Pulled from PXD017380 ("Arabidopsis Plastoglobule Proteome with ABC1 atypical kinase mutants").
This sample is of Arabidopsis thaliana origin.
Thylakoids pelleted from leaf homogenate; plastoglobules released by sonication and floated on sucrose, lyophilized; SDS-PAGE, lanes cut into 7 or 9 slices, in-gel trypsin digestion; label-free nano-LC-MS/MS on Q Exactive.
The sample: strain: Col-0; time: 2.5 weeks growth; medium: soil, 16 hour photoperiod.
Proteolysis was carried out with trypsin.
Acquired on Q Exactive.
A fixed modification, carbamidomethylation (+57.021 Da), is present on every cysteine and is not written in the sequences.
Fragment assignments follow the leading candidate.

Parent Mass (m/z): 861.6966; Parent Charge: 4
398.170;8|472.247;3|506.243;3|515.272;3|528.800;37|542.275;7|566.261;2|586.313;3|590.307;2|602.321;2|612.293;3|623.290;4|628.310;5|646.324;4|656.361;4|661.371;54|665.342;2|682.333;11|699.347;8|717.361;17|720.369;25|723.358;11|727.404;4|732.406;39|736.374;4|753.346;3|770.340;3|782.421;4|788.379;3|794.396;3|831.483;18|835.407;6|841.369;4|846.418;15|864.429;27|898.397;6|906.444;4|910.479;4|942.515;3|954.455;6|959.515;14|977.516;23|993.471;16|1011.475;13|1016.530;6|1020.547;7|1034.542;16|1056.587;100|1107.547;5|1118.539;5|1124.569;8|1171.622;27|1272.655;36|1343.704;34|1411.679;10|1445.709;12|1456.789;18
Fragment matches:
- y5+, 661.371
- y6+, 732.406
- y7+, 831.483
- y8+, 959.515
- y9+, 1056.587
- y9++, 528.800
- y10+, 1171.622
- y10++, 586.313
- y11+, 1272.655
- y12+, 1343.704
- y13+, 1456.789
- b6+, 646.324
- b7+, 717.361
- b8+, 864.429
- b9+, 977.516
- b10+, 1034.542
- b14+, 1445.709
- y8-NH3+, 942.515
- y13-NH3++, 720.369
- b5-NH3+, 542.275
- b6-H2O+, 628.310
- b7-H2O+, 699.347
- b8-H2O+, 846.418
- b10-H2O+, 1016.530
- GPDQ internal, 398.170
Best match: QLAVM[+15.9949]SAFLGPDQAATEQLLATDPQVAPW[+3.9949]VQK
Assignment confidence: 35%